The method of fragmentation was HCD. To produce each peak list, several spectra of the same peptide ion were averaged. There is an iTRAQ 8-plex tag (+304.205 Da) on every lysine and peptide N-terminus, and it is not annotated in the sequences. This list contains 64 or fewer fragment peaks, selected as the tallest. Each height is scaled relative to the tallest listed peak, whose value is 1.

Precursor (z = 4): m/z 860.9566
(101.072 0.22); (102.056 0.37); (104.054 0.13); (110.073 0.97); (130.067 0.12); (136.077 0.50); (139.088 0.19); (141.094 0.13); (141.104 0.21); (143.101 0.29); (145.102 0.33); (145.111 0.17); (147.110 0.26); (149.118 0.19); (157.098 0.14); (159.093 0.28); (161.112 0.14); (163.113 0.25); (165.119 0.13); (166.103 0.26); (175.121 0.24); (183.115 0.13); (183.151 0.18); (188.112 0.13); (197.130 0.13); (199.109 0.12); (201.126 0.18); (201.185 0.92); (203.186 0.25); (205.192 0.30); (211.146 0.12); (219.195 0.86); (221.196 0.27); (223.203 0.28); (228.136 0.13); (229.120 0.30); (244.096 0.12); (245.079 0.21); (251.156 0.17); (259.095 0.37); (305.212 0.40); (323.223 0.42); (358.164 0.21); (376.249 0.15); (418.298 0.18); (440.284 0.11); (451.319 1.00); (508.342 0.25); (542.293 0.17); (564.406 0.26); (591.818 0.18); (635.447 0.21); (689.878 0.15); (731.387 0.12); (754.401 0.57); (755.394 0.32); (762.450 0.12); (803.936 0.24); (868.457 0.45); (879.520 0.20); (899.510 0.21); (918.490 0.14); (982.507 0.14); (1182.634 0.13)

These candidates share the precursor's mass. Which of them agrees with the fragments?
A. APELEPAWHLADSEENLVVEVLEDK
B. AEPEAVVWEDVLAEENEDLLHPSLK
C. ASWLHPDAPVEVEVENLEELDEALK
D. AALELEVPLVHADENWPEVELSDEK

Choose C, ASWLHPDAPVEVEVENLEELDEALK. b and y ion matches: 2 for A, 4 for B, 14 for C and 2 for D.

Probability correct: 99%
Peak labels: y(1)+ at 451.32 | imm H at 110.07 | b(11)++ at 754.40 | b(13)++ at 868.46 | intact tag at 305.21 | imm E at 102.06 | imm W at 159.09 | y(2)+ at 564.41 | b(12)++ at 803.94 | y(3)+ at 635.45 | EVE internal at 358.16 | b(5)+ at 899.51 | y(5)+ at 879.52 | b(8)++ at 591.82 | b(10)++ at 689.88 | b(1)+ at 376.25 | b(15)++ at 982.51 | b(8)+ at 1182.63 | b(4)+ at 762.45